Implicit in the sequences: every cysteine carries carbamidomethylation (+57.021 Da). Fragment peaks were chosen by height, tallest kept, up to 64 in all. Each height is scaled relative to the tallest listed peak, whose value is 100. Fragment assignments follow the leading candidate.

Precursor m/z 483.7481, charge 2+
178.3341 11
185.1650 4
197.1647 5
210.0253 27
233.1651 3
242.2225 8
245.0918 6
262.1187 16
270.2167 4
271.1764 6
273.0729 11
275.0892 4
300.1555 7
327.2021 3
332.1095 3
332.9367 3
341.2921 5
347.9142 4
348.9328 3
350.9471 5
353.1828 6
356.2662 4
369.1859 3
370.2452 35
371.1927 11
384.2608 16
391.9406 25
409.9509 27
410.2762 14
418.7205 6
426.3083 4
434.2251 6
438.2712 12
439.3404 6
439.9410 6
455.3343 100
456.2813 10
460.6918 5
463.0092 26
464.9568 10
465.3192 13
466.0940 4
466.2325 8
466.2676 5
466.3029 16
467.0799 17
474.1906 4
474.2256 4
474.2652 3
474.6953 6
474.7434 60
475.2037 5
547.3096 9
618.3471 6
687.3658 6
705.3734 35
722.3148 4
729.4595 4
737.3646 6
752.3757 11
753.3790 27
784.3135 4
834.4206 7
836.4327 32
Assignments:
m/z 474.74: p-H2O 2+
m/z 705.37: y7
m/z 262.12: b2
m/z 547.31: y5
m/z 434.23: y4
m/z 245.09: b2-NH3
m/z 618.35: y6
m/z 687.37: y7-H2O
Potential peptides:
1. FNSAIEASK	near certain, 99%
Calculated mass: 965.4818 Da
Precursor mass error: -0.2 ppm
Intensity explained: 19%
Precursor neutral mass: 965.482 Da
Order taken from the database: F1-N2, E6-K9

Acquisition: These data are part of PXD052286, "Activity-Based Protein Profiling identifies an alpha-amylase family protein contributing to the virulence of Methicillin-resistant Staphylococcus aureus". In terms of species, the sample is from Staphylococcus aureus. Enzyme: trypsin. How were the spectra acquired? On LTQ Orbitrap, using CID.